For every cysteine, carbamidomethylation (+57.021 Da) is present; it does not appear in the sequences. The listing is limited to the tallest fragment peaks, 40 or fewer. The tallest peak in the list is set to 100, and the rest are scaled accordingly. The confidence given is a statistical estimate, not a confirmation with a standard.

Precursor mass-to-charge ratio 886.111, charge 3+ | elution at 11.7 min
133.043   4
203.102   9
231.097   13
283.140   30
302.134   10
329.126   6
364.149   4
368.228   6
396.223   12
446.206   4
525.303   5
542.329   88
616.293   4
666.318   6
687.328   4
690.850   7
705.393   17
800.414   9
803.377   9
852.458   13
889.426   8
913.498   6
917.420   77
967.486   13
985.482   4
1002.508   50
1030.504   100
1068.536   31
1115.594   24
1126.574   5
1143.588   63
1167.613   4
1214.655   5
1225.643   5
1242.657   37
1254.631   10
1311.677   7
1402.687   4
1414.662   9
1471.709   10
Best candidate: TEALNHHNLLVCSVTDFYPGQIK
Probability correct: 99%
Monoisotopic mass: 2655.3115 Da; Intensity explained: 91%; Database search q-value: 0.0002; Precursor neutral mass: 2655.311 Da
Marked peaks: 542.329 is y5, 705.393 is y6, 852.458 is y7, 967.486 is y8, 1068.536 is y9, 1254.631 is y11, 1414.662 is y12, 231.097 is b2, 302.134 is b3, 666.318 is b6, 803.377 is b7, 917.420 is b8, 1030.504 is b9, 1143.588 is b10, 1242.657 is b11, 1402.687 is b12, 525.303 is y5-NH3, 1471.709 is b13-H2O, 203.102 is a2, 889.426 is a8, 1002.508 is a9, 1115.594 is a10, 1214.655 is a11, 283.140 is int PGQ, 364.149 is int TDF, 396.223 is int PGQI, 446.206 is int VCSV, 133.043 is imm. C(cam)

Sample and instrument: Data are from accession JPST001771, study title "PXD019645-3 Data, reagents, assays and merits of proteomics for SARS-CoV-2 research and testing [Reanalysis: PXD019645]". Conditions of this sample: material: cells. Cleavage enzyme: trypsin. Instrument | Orbitrap Fusion Lumos.